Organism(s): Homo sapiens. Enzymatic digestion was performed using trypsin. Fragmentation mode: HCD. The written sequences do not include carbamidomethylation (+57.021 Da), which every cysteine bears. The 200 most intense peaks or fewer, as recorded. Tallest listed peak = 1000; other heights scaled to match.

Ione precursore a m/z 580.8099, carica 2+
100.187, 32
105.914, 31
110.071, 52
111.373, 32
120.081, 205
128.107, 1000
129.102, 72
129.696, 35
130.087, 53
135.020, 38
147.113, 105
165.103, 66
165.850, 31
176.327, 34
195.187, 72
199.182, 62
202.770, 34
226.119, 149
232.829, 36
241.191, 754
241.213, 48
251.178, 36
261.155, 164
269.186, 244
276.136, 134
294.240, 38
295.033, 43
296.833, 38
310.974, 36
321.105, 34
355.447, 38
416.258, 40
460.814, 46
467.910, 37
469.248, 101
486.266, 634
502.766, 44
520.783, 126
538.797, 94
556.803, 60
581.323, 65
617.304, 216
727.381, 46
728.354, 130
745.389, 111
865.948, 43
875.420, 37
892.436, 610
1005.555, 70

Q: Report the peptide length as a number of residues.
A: It has 9 residues.

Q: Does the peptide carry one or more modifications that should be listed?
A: Yes. The peptide carries the following: acetylation on the N-terminus.

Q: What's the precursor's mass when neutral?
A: In daltons, 1159.605, from (m/z − 1.00728) × 2.

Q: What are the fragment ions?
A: y1 147.113; y2 261.155; y4 486.266; y5 617.304; y7 892.436; b2 269.186; b3 416.258; y1-H2O 129.102; y1-NH3 130.087; y4-NH3 469.248; y6-NH3 728.354; y7-NH3 875.420; b2-H2O 251.178; a1 128.107; a2 241.191; int. PQ 226.119; int. FQ 276.136; imm. F 120.081

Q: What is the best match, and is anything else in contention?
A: [Acetyl]-LIFQMPQNK
Conf.: 99%

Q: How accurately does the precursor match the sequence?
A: The computed m/z is 580.8103; the error is therefore -0.6 ppm.

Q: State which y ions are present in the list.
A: y1, y2, y4, y5 and y7.

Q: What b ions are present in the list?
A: b2 and b3.